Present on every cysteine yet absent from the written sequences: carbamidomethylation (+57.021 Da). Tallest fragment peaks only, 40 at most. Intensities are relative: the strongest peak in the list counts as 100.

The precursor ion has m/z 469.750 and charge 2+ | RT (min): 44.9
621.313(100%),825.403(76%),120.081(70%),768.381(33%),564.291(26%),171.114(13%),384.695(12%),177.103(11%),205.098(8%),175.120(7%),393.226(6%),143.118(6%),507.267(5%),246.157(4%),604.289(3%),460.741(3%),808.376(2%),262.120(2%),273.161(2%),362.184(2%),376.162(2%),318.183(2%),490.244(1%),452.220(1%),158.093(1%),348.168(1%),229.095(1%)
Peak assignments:
* 175.120 = y1
* 246.157 = y2
* 393.226 = y3
* 507.267 = y4
* 564.291 = y5
* 621.313 = y6
* 768.381 = y7
* 384.695 = y7^2
* 825.403 = y8
* 171.114 = b2
* 318.183 = b3
* 158.093 = y1-NH3
* 490.244 = y4-NH3
* 604.289 = y6-NH3
* 808.376 = y8-NH3
* 143.118 = a2
* 460.741 = prec-H2O^2
* 177.103 = int GF-CO
* 205.098 = int GF
* 229.095 = int GGN
* 262.120 = int NF
* 376.162 = int FGGN
* 120.081 = Imm-F
Top hit: LGFGGNFAR
Posterior probability: 0.99
PTMs: none
Monoisotopic mass: 937.4770 Da
Protein's organism: Homo sapiens
Precursor neutral mass: 937.485 Da
Stretches of unproven order: none

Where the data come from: The sample was obtained from Homo sapiens. Frag. method: HCD.